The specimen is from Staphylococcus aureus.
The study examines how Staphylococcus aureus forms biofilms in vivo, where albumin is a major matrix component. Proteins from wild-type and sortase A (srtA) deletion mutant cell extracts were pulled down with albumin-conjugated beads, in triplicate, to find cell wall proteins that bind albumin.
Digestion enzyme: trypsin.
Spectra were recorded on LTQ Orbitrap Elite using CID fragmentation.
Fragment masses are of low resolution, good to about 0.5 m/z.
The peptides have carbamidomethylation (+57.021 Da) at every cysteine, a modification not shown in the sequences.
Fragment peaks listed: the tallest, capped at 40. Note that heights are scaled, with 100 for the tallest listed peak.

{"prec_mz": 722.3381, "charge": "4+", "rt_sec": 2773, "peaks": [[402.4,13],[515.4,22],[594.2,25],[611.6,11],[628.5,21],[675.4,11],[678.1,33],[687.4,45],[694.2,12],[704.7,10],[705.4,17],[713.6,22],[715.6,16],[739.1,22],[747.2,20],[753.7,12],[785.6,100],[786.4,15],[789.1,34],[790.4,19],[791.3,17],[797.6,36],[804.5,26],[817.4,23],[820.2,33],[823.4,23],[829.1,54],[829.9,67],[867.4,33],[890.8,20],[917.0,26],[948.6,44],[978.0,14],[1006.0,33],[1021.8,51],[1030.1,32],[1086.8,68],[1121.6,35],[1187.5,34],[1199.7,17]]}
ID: not identified
Precursor neutral mass: 2885.323 Da